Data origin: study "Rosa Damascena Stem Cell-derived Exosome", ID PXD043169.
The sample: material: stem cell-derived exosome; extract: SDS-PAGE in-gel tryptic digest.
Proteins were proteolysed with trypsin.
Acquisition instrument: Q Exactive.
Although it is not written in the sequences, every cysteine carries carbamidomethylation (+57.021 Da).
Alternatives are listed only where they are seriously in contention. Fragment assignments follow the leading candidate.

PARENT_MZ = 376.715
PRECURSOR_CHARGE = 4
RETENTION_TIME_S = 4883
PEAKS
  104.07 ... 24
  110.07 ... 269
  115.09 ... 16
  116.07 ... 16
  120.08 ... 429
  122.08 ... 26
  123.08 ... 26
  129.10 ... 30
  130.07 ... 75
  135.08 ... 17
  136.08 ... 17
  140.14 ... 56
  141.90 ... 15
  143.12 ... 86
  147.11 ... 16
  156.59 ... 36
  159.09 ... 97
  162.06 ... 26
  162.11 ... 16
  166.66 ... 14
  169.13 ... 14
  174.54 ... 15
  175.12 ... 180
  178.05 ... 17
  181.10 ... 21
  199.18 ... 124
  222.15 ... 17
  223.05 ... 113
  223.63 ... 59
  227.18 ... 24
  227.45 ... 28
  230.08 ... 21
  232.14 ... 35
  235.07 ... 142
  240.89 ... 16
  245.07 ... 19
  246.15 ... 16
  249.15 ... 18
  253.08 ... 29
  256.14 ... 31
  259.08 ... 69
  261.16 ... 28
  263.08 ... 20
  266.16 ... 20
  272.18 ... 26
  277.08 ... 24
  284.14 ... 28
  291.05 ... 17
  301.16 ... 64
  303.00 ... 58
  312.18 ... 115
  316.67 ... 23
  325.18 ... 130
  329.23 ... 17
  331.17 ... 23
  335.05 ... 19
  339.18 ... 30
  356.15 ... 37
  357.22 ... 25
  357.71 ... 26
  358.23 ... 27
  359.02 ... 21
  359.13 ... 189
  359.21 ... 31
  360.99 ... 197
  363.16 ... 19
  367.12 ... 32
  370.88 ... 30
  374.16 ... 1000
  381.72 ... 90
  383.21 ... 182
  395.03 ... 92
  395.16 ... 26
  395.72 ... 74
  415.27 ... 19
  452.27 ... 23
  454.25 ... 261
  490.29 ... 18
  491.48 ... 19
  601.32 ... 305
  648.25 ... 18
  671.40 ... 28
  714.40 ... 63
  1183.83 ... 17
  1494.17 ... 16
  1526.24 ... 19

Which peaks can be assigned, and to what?
175.12 is y1+; 312.18 is y2+; 156.59 is y2++; 383.21 is y3+; 454.25 is y4+; 601.32 is y5+; 301.16 is y5++; 714.40 is y6+; 357.71 is y6++; 370.88 is y9+++; 266.16 is b2+; 339.18 is b5++; 395.72 is b6++; 452.27 is b7++; 110.07 is immonium H; 120.08 is immonium F; 159.09 is immonium W

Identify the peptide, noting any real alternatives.
HKQPWLIFAAHR [high]

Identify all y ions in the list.
y1, y2, y3, y4, y5, y6 and y9.

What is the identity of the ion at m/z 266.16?
m/z 266.16 corresponds to b2+, i.e. the first 2 residues (HK), charge 1+.

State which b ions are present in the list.
b2, b5, b6 and b7.